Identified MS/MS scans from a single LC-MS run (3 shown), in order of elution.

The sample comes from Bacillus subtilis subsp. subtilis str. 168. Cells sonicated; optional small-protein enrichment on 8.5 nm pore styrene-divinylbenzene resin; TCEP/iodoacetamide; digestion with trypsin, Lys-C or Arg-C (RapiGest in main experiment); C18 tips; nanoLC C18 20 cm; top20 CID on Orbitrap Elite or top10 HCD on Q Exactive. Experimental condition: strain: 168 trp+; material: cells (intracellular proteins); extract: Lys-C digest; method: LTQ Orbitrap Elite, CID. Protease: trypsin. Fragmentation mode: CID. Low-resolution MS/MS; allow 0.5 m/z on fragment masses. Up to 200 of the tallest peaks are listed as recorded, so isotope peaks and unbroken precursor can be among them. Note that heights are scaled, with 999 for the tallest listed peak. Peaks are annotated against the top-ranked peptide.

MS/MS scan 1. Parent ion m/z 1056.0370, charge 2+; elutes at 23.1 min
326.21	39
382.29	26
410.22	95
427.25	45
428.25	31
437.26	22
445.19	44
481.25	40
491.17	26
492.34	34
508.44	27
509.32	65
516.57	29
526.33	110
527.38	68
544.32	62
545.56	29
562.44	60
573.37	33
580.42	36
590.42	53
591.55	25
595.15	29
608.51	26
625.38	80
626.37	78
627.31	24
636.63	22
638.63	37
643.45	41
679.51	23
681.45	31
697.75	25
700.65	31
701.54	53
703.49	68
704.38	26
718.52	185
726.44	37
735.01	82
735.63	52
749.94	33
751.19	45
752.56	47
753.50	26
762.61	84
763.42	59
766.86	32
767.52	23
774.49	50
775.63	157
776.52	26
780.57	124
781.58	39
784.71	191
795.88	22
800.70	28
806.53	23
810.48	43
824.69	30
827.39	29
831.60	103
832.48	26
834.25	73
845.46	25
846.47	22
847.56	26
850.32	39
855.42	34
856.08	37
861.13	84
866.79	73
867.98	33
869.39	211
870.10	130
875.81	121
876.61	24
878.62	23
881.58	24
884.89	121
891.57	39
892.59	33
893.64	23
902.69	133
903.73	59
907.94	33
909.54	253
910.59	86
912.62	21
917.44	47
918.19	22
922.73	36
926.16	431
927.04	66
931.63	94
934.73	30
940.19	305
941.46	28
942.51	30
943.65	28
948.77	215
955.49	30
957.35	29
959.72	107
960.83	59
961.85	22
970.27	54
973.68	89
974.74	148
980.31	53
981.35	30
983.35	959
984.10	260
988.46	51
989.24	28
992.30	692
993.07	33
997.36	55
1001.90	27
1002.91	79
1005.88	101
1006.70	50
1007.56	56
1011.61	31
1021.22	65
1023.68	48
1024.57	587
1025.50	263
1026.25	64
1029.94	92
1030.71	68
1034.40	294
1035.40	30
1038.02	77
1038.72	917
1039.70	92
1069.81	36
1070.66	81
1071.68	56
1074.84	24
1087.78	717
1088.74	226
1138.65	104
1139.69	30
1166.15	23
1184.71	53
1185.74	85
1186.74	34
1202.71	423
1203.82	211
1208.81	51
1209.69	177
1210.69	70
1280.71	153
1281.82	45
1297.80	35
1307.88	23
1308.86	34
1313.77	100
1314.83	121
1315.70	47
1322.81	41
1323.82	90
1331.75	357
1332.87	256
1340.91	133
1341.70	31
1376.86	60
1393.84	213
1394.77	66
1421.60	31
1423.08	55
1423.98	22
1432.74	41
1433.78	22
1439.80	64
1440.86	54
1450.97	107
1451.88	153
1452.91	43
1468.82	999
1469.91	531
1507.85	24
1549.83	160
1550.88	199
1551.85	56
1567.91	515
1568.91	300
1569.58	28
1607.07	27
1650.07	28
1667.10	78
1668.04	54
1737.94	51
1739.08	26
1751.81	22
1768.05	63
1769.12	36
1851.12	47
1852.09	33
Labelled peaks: y5 (562.44); y6 (718.52); y7 (831.60); y8 (902.69); y9 (973.68); y10 (1087.78); y11 (1202.71); y12 (1331.75); y13 (1468.82); y13 2+ (735.01); y14 (1567.91); y14 2+ (784.71); y16 (1768.05); y16 2+ (884.89); y17 2+ (948.77); y18 2+ (1005.88); b4 (445.19); b6 (643.45); b7 (780.57); b8 (909.54); b9 (1024.57); b10 (1138.65); b11 (1209.69); b12 (1280.71); b13 (1393.84); b14 (1549.83); b16 (1737.94); b17 2+ (926.16); b18 2+ (983.35); y10-NH3 (1070.66); y11-H2O (1184.71); y11-NH3 (1185.74); y12-H2O (1313.77); y12-NH3 (1314.83); y13-NH3 (1451.88); y14-NH3 (1550.88); b3-H2O (326.21); b4-H2O (427.25); b5-H2O (526.33); b6-H2O (625.38); b7-H2O (762.61); b8-H2O (891.57); b9-NH3 (1007.56); a7 (752.56); a8 (881.58); b14 2+ or y14-H2O 2+ (775.63); b7 13C (781.58); y7 13C (832.48); y8 13C (903.73); b8 13C (910.59); b9 13C (1025.50); y10-NH3 13C (1071.68); y10 13C (1088.74); b10 13C (1139.69); y11-NH3 13C (1186.74); y11 13C (1203.82); b11 13C (1210.69); b12 13C (1281.82); y12-NH3 13C (1315.70); y12 13C (1332.87); b13 13C (1394.77); y13-NH3 13C (1452.91); y13 13C (1469.91); y14-NH3 13C (1551.85); y14 13C (1568.91); b16 13C (1739.08); y16 13C (1769.12)
Possible sequences:
* TNQTVVHEDNAAIRGMINK: 99%
Modified residues: none | Matched intensity: 58% | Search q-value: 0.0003

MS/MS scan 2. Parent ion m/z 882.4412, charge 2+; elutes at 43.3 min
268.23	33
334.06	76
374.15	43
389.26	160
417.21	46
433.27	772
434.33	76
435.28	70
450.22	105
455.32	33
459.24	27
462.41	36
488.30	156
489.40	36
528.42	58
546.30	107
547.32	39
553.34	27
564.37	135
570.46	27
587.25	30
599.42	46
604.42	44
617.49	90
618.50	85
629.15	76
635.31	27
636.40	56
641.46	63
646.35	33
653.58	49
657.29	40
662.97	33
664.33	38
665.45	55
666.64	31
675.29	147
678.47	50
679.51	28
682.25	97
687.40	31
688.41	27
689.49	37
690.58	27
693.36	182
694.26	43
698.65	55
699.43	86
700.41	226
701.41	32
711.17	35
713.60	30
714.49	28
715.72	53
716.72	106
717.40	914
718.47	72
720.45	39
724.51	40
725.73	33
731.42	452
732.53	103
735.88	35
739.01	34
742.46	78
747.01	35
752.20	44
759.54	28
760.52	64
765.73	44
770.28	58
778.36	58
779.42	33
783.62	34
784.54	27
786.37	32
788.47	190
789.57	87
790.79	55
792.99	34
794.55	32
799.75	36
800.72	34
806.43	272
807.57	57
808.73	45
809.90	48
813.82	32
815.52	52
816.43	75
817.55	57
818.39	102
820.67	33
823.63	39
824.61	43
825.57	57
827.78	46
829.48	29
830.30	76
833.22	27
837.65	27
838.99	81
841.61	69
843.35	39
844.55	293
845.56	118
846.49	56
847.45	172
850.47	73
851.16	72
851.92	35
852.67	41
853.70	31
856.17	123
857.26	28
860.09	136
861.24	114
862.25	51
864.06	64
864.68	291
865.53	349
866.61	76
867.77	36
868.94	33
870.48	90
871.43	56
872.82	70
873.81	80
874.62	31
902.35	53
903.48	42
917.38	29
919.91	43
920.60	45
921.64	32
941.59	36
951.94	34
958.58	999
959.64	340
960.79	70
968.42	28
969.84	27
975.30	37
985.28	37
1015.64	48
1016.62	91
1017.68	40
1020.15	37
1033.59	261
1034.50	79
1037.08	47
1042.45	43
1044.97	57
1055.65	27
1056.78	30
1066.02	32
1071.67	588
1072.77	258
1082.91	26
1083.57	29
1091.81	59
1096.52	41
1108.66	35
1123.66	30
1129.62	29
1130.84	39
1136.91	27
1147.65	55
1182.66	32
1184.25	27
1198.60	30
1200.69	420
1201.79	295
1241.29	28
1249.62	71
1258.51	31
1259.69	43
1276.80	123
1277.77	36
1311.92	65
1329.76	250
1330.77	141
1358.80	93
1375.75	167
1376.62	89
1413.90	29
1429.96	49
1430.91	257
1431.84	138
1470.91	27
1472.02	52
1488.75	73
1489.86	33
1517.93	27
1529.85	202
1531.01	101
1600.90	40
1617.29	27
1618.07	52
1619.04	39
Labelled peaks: y3 (389.26); y4 (488.30); y5 (617.49); y6 (731.42); y7 (844.55); y8 (958.58); y9 (1071.67); y10 (1200.69); y11 (1329.76); y12 (1430.91); y13 (1529.85); y14 2+ (838.99); b5 (564.37); b6 (693.36); b7 (806.43); b9 (1033.59); b10 (1147.65); b12 (1375.75); b13 (1488.75); y5-H2O (599.42); y8-NH3 (941.59); y10-H2O (1182.66); b4-H2O (417.21); b5-H2O (546.30); b6-H2O (675.29); b7-H2O (788.47); b9-NH3 (1016.62); b10-H2O (1129.62); y4 13C (489.40); b5-H2O 13C (547.32); b6 13C (694.26); y6 13C (732.53); b7-H2O 13C (789.57); b7 13C (807.57); y7 13C (845.56); y8 13C (959.64); b9-NH3 13C (1017.68); b9 13C (1034.50); y9 13C (1072.77); y10 13C (1201.79); y11 13C (1330.77); b12 13C (1376.62); y12 13C (1431.84); b13 13C (1489.86); y13 13C (1531.01)
Possible sequences:
* SM(ox)VTEEINLNEVLEK: 99%
Modified residues: oxidation on M2 | Matched intensity: 44% | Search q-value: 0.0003

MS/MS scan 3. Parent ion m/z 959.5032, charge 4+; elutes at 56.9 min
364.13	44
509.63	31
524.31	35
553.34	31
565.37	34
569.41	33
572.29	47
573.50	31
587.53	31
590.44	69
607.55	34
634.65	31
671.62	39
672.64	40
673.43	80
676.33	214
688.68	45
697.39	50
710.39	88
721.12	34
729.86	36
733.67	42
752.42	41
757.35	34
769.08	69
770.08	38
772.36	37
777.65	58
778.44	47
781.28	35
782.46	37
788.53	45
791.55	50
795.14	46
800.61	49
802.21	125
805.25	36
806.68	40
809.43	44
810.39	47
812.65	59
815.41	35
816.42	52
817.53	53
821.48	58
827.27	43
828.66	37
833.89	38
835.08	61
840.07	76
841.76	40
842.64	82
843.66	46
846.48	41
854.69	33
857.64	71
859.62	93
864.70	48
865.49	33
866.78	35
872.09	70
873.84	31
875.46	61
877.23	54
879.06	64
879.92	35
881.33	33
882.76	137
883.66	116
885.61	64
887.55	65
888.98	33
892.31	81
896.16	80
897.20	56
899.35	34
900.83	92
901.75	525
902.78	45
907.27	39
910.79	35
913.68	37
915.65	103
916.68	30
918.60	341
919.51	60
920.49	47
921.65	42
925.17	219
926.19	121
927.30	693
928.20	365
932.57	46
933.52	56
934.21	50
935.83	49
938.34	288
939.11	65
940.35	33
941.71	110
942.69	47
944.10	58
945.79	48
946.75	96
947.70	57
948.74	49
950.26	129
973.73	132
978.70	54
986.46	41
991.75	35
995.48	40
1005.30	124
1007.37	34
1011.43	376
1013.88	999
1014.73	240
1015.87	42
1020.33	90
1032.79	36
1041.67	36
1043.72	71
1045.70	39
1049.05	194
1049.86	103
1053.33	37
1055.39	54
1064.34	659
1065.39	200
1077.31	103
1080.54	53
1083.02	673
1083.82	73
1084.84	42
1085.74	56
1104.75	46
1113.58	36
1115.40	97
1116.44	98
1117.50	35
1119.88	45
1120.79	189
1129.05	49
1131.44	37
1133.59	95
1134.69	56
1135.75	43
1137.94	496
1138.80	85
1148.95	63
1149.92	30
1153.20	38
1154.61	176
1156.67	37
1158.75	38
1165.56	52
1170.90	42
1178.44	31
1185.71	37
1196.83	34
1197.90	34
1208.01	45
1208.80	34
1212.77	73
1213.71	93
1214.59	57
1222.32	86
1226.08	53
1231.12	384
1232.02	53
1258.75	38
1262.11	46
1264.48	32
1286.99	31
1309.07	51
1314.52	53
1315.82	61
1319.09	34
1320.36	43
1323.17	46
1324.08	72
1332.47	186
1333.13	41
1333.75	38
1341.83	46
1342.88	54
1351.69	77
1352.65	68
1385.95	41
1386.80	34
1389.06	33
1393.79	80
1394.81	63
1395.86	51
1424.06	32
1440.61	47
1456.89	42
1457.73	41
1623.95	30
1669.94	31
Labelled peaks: y6 (673.43); y15 2+ (802.21); y17 2+ (915.65); y19 2+ (1013.88); y19 3+ (676.33); y20 2+ (1064.34); y21 2+ (1137.94); y22 2+ (1231.12); y24 3+ (882.76); y25 3+ (901.75); y30 3+ (1049.05); y31 3+ (1083.02); b8 (805.25); b9 (918.60); b12 (1133.59); b12-H2O (1115.40); b12-NH3 (1116.44); b9 13C (919.51); b12-NH3 13C (1117.50); b12 13C (1134.69)
Possible sequences:
* GASC(cam)TITNIGSAGGQWFTPVINHPEVAILGIGRIAEK: 90%
Modified residues: carbamidomethylation on C4 | Matched intensity: 32% | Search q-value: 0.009